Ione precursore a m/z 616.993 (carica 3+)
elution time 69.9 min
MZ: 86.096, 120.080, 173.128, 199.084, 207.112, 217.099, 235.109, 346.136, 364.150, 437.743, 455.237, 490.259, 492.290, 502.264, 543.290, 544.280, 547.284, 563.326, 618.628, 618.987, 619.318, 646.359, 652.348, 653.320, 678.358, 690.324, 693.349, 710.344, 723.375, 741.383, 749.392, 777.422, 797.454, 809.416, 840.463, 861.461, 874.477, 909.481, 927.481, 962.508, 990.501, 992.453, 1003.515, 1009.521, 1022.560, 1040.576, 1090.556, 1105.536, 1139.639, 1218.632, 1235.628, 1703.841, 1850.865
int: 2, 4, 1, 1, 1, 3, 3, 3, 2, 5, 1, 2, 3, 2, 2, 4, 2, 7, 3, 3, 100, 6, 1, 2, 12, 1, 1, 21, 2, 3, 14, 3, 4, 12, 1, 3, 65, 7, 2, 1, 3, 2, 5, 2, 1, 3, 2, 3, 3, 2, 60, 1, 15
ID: SRADIPTVSLVGYTNAGK
Confidence: probable, 90%
Calculated monoisotopic mass: 1847.9741 Da
Intensity explained: 16%
Cleavages seen: 8 of 17
Organism: Pseudomonas fluorescens
Residues whose order the peaks leave open: S1-I5, P6-T7, T14-K18
Peak assignments: 86.096: Imm-L/I, 455.237: b9-H2O^2, 490.259: y5, 543.290: b5, 653.320: y6, 710.344: y7, 723.375: b7-H2O, 741.383: b7, 809.416: y8, 840.463: b8, 909.481: b9-H2O, 927.481: b9, 1009.521: y10, 1022.560: b10-H2O, 1040.576: b10, 1139.639: b11

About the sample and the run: The sample derives from Pseudomonas fluorescens. Experimental condition: material: cells; medium: BHI broth; time: 24 h growth; extract: whole-cell lysate, tryptic digest. The sample was digested using trypsin. Measurements were performed with TripleTOF 6600 as the instrument.